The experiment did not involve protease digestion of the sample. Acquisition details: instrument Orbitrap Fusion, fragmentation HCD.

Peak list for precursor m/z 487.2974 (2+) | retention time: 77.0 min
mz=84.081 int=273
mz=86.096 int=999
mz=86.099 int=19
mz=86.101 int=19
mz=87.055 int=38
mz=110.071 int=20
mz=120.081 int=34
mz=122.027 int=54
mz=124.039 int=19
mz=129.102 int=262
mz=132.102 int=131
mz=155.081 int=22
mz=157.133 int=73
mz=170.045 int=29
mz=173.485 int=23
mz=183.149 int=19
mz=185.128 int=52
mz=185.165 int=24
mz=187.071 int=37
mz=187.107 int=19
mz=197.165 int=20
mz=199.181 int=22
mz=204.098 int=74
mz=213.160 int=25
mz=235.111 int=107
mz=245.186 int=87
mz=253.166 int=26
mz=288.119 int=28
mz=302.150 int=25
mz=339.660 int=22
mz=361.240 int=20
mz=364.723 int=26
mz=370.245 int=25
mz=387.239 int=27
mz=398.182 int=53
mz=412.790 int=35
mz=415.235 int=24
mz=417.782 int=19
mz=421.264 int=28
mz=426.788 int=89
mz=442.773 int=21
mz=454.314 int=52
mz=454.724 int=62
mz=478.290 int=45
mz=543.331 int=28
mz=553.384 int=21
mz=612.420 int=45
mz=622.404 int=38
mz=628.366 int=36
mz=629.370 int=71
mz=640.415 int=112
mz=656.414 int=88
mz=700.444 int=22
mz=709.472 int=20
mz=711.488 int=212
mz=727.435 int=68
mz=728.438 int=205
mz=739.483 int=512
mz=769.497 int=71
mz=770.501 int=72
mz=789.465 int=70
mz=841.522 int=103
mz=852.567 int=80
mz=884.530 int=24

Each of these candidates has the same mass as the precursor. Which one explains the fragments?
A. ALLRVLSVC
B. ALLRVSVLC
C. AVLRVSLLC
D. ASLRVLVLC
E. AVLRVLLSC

(B)
Matching the b and y ions to the spectrum gives 7 for A, 11 for B, 6 for C, 7 for D and 3 for E.

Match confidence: confident
Ions assigned:
* 122.027 = y1
* 235.111 = y2
* 789.465 = y7
* 185.128 = b2
* 454.314 = b4
* 553.384 = b5
* 640.415 = b6
* 739.483 = b7
* 370.245 = b7^2
* 852.567 = b8
* 426.788 = b8^2
* 442.773 = y8-H2O^2
* 622.404 = b6-H2O
* 361.240 = b7-H2O^2
* 417.782 = b8-H2O^2
* 157.133 = a2
* 612.420 = a6
* 711.488 = a7
* 478.290 = precursor-H2O^2
* 185.165 = int. VL-CO
* 187.107 = int. VS
* 213.160 = int. VL
* 86.096 = L/I immonium